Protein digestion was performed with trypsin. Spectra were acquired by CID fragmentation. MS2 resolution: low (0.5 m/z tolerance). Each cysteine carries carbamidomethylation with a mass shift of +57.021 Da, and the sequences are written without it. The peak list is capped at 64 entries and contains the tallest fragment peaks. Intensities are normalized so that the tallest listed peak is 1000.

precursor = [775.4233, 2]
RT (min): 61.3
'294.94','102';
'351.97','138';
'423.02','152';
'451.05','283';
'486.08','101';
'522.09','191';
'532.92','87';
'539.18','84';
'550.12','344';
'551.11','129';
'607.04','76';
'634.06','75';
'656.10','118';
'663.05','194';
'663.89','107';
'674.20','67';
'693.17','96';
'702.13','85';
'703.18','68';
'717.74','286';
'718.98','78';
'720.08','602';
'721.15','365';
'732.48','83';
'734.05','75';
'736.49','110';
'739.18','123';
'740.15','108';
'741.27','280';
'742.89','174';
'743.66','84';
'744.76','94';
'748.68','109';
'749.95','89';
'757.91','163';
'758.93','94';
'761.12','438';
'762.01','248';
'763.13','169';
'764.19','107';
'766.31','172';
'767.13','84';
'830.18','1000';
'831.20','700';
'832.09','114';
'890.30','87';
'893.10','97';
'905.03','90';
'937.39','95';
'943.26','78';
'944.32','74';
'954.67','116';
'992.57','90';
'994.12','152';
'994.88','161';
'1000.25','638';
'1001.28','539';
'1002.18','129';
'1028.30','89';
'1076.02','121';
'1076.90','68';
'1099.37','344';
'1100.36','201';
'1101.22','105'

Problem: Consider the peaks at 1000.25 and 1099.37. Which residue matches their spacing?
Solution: Here the gap is 99.12, a match for valine (V) with its residue mass of 99.07.

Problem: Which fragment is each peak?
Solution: 294.94 b2, 351.97 b3, 423.02 a4, 451.05 b4, 522.09 a5, 532.92 y5, 550.12 b5, 551.11 b5 iso1, 607.04 b6, 634.06 y6, 720.08 b7, 721.15 b7 iso1, 766.31 precursor-H2O^2+, 830.18 y8, 943.26 y9, 1000.25 y10, 1099.37 y11, 1100.36 y11 iso1

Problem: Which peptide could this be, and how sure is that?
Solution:
1. M[+15.9949]FGVVGIPVTSVATR, 99%